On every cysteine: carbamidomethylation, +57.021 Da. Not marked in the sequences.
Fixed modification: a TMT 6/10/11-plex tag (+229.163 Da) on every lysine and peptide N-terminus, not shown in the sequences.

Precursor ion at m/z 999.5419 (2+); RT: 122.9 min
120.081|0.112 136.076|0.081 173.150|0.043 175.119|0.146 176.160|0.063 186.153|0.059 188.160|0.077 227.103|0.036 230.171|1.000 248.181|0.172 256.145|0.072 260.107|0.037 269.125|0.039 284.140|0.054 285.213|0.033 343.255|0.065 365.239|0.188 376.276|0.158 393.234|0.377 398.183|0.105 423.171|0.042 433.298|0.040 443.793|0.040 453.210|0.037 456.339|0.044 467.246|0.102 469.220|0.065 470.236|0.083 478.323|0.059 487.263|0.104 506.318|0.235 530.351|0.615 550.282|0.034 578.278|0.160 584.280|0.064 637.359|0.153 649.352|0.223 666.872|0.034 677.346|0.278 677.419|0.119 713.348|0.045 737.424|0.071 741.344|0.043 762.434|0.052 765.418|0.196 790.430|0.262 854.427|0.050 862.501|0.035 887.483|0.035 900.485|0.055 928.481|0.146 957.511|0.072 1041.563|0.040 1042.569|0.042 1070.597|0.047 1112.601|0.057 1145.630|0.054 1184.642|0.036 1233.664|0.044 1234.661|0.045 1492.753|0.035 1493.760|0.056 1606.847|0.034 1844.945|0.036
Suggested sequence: YIMQYIAAITNPSQR
Certainty: 0.99
Modified residues: only the fixed ones; Theoretical neutral mass: 1997.0607 Da; Error: +4.3 ppm; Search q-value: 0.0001; Protein: Unconventional myosin-Id (Myo1d, Q5SYD0); Residues: 114-128
Fragment annotation:
120.081|0.112(n/a) 136.076|0.081(imm(Y)) 173.150|0.043(n/a) 175.119|0.146(y(1)) 176.160|0.063(n/a) 186.153|0.059(n/a) 188.160|0.077(n/a) 227.103|0.036(n/a) 230.171|1.000(cleaved tag) 248.181|0.172(n/a) 256.145|0.072(n/a) 260.107|0.037(n/a) 269.125|0.039(n/a) 284.140|0.054(n/a) 285.213|0.033(n/a) 343.255|0.065(n/a) 365.239|0.188(a(1)) 376.276|0.158(n/a) 393.234|0.377(b(1)) 398.183|0.105(n/a) 423.171|0.042(int MQY) 433.298|0.040(n/a) 443.793|0.040(n/a) 453.210|0.037(n/a) 456.339|0.044(n/a) 467.246|0.102(n/a) 469.220|0.065(n/a) 470.236|0.083(y(4)-NH3) 478.323|0.059(a(2)) 487.263|0.104(y(4)) 506.318|0.235(b(2)) 530.351|0.615(n/a) 550.282|0.034(n/a) 578.278|0.160(n/a) 584.280|0.064(y(5)-NH3) 637.359|0.153(b(3)) 649.352|0.223(n/a) 666.872|0.034(n/a) 677.346|0.278(n/a) 677.419|0.119(n/a) 713.348|0.045(n/a) 737.424|0.071(a(4)) 741.344|0.043(n/a) 762.434|0.052(n/a) 765.418|0.196(b(4)) 790.430|0.262(n/a) 854.427|0.050(n/a) 862.501|0.035(n/a) 887.483|0.035(n/a) 900.485|0.055(a(5)) 928.481|0.146(b(5)) 957.511|0.072(y(9)) 1041.563|0.040(b(6)) 1042.569|0.042(b(6) iso1) 1070.597|0.047(y(10)) 1112.601|0.057(b(7)) 1145.630|0.054(n/a) 1184.642|0.036(n/a) 1233.664|0.044(y(11)) 1234.661|0.045(y(11) iso1) 1492.753|0.035(y(13)) 1493.760|0.056(y(13) iso1) 1606.847|0.034(n/a) 1844.945|0.036(n/a)

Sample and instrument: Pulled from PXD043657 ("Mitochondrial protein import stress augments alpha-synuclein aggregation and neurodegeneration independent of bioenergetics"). The sample was prepared from Mus musculus. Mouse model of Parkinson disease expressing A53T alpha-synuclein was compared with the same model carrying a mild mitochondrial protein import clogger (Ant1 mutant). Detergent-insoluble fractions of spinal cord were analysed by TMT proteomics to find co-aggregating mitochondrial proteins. Experimental condition: material: spinal cord, Triton X-100 insoluble fraction; extract: 0.5% Triton X-100 insoluble fraction. Protein cleavage by trypsin. Instrument = Orbitrap Fusion Lumos.